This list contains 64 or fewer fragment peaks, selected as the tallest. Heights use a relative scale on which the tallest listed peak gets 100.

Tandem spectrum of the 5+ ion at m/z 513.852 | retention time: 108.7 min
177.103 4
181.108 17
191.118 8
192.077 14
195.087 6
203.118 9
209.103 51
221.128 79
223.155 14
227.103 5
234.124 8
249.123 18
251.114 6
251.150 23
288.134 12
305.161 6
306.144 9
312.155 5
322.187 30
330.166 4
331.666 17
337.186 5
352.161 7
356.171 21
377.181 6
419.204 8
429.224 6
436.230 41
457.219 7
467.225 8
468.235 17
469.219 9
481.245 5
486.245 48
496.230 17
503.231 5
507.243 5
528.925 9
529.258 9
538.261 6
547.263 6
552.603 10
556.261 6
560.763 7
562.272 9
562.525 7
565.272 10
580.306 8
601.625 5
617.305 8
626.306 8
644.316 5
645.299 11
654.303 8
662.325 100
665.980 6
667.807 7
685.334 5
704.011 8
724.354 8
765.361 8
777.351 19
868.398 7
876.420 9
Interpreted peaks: [(322.19, "y_2 +FR"), (436.23, "y_3 +N"), (565.27, "y_4 +E"), (662.33, "y_5 +P"), (331.67, "y_5²⁺"), (777.35, "y_6 +D"), (876.42, "y_7 +V"), (507.24, "y_8²⁺ +H"), (765.36, "y_12²⁺"), (556.26, "y_13³⁺ +H"), (665.98, "y_16³⁺ +SEL"), (249.12, "b_2 +TF"), (457.22, "b_4 +AH"), (305.16, "y_2-NH3"), (419.20, "y_3-NH3"), (547.26, "y_4-H2O"), (644.32, "y_5-H2O"), (645.30, "y_5-NH3"), (221.13, "a_2"), (429.22, "a_4"), (181.11, "internal AH-CO"), (209.10, "internal AH"), (223.16, "internal HL-CO"), (227.10, "internal PE"), (251.15, "internal HL"), (312.16, "internal VDP"), (330.17, "internal LSE"), (352.16, "internal HVD"), (356.17, "internal FAH"), (467.23, "internal HLSE")]
Possible sequences: {"TFAHLSELHC[Carbamidomethyl]DKLHVDPENFR": 0.99}
Modifications: carbamidomethylation on C10
Theoretical neutral mass: 2564.2230 Da
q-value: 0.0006
Neutral mass: 2564.224 Da

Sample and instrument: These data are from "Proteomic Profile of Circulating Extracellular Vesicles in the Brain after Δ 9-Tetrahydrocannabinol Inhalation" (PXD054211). The sample derives from Rattus norvegicus. Conditions of this sample: strain: Wistar; material: cerebrospinal fluid extracellular vesicles; extract: size-exclusion EV isolation, RIPA lysis, tryptic digest. Cleaved with trypsin. Spectra were acquired on Q Exactive HF-X.